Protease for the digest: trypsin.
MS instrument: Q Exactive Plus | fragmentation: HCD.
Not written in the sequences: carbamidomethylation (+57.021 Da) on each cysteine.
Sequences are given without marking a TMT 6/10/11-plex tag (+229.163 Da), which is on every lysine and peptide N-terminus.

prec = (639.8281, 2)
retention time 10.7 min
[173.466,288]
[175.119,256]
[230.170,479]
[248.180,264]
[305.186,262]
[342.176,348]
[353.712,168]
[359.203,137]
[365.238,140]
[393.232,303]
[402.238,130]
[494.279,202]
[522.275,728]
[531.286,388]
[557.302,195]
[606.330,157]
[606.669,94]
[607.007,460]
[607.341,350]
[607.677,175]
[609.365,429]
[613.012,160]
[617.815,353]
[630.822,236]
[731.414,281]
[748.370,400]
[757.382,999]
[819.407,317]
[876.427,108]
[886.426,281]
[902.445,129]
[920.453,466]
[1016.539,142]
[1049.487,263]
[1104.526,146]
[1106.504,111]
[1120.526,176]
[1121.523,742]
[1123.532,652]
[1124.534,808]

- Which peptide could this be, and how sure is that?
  {"YEPEATPSR": "confident"}

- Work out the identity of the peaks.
  - y1, 175.119
- y3, 359.203
- y5, 531.286
- y7, 757.382
- y8, 886.426
- b1, 393.232
- b2, 522.275
- b4, 748.370
- b5, 819.407
- b6, 920.453
- y3-NH3, 342.176
- b6-H2O, 902.445
- a1, 365.238
- a2, 494.279
- prec-H2O^2, 630.822
- whole tag, 230.170

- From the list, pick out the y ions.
  y1, y3, y5, y7 and y8.

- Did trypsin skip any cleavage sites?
  No, none.

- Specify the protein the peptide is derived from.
  Uncharacterized protein (CTHT_0051490, G0SDE4, Chaetomium thermophilum), residues 312 to 320.

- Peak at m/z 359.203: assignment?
  m/z 359.203 is identified as y3, representing the last 3 residues (PSR), charge 1+.